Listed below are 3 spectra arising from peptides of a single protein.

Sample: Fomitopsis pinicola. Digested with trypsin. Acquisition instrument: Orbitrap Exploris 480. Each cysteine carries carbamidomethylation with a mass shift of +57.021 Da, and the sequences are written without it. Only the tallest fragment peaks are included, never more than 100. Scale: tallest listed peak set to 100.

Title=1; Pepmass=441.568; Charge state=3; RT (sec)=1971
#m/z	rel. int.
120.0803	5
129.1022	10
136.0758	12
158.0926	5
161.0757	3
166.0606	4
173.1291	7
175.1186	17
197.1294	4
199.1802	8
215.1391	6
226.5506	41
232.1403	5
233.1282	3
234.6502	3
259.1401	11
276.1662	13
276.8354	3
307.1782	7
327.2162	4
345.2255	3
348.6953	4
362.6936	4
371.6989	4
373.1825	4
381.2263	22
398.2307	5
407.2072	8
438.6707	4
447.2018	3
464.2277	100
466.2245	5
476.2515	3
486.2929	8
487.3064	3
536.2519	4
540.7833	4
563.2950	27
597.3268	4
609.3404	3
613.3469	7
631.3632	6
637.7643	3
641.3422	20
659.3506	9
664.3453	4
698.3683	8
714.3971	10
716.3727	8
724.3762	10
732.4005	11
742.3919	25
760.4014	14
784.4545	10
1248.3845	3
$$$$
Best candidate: ELRPYTVGMTR, probability 99%
Ion assignments: 464.2277 (y4), 563.2950 (y5), 742.3919 (b6-H2O), 381.2263 (b3-H2O), 641.3422 (b5-H2O), 175.1186 (y1), 760.4014 (b6), 276.1662 (y2), 136.0758 (immonium Y), 259.1401 (y2-NH3), 732.4005 (a6), 659.3506 (b5), 407.2072 (y3), 215.1391 (a2), 158.0926 (y1-NH3), 664.3453 (y6), 597.3268 (y10 2+), 371.6989 (b6-H2O 2+), 540.7833 (y9 2+), 447.2018 (y4-NH3)

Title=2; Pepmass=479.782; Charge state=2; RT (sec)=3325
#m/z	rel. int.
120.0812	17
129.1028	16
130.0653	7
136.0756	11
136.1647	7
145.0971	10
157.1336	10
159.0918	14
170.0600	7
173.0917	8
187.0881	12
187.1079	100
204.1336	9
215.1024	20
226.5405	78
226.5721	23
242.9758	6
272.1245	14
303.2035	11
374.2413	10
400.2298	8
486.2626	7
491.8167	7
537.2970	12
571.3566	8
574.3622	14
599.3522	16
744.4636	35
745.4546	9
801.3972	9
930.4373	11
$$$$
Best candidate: DVGLSIAVGK, probability 99%
Ion assignments: 187.1079 (a2), 744.4636 (y8), 215.1024 (b2), 129.1028 (y1-H2O), 574.3622 (y6), 272.1245 (b3), 303.2035 (y3), 374.2413 (y4), 204.1336 (y2)

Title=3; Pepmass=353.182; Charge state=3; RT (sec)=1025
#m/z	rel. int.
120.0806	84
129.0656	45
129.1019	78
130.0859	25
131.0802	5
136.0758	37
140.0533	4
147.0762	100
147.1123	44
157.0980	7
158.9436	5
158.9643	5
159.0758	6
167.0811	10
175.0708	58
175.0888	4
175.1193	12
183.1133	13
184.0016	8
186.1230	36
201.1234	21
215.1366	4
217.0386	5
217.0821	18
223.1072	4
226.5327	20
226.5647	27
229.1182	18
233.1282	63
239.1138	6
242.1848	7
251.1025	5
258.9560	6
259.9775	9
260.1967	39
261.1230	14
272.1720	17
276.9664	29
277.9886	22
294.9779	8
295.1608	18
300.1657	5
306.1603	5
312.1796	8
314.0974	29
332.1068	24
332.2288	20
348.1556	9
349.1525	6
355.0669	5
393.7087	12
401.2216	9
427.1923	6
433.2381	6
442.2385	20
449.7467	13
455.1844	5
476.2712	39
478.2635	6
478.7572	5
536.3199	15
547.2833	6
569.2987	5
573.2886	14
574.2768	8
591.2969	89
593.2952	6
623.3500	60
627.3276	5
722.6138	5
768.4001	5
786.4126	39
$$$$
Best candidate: SSPYSGFGKK, probability 99%
Ion assignments: 147.0762 (a2), 120.0806 (immonium F), 129.1019 (y1-H2O), 623.3500 (y6), 175.0708 (b2), 147.1123 (y1), 786.4126 (y7), 136.0758 (immonium Y), 130.0859 (y1-NH3), 332.2288 (y3), 442.2385 (y8 2+), 295.1608 (y8 3+), 536.3199 (y5), 393.7087 (y7 2+), 348.1556 (internal SPY), 312.1796 (y6 2+), 349.1525 (internal SGFG), 768.4001 (y7-H2O)

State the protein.
Beta-mannosidase B (FOMPIDRAFT_49536, S8EJV5, Fomitopsis schrenkii).

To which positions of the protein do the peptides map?
SSPYSGFGKK (499-508), ELRPYTVGMTR (670-680), DVGLSIAVGK (801-810).

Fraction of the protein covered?
They account for 31 of the protein's 872 residues (4%).